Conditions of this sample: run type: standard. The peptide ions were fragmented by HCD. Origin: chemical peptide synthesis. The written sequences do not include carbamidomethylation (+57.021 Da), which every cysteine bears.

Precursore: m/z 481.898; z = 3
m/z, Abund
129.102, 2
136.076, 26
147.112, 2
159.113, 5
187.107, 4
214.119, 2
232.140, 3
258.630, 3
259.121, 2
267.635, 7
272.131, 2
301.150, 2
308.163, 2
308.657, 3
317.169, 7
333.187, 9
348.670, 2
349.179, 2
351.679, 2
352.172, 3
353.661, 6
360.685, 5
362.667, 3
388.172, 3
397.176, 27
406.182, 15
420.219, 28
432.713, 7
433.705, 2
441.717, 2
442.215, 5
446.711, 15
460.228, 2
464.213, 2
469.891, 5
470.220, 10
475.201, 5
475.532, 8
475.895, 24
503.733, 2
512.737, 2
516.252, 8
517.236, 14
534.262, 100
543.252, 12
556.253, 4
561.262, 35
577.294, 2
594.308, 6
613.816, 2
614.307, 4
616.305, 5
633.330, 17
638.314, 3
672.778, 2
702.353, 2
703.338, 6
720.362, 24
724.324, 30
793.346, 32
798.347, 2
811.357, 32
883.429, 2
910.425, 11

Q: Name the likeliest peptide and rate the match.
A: RSESTYSVNSTGR [0.99]

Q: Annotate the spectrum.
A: y5 = 534.262 | b5 = 561.262 | b7 = 811.357 | b7-H2O = 793.346 | b6 = 724.324 | y4 = 420.219 | b7-H2O 2+ = 397.176 | Y immonium = 136.076 | precursor-H2O 3+ = 475.895 | y7 = 720.362 | y6 = 633.330 | b7 2+ = 406.182 | b8-H2O 2+ = 446.711 | y5-NH3 = 517.236 | b5-H2O = 543.252 | b8 = 910.425 | y3 = 333.187 | y5-H2O = 516.252 | y6 2+ = 317.169 | y5 2+ = 267.635 | b6-H2O 2+ = 353.661 | y7-NH3 = 703.338 | y8 2+ = 442.215 | y7 2+ = 360.685 | SV-CO internal = 159.113 | y6-NH3 = 616.305 | SV internal = 187.107 | b10 2+ = 556.253 | y6-NH3 2+ = 308.657 | y5-H2O 2+ = 258.630 | y2 = 232.140 | b6 2+ = 362.667 | y7-NH3 2+ = 352.172 | VN internal = 214.119 | y7-H2O = 702.353 | y5-NH3 2+ = 259.121 | SVN internal = 301.150 | y8-NH3 2+ = 433.705 | YSVN internal = 464.213 | y6-H2O 2+ = 308.163 | b5-H2O 2+ = 272.131 | b9-H2O 2+ = 503.733 | y7-H2O 2+ = 351.679 | y8 = 883.429 | b9 2+ = 512.737

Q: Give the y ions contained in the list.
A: y2, y3, y4, y5, y6, y7 and y8.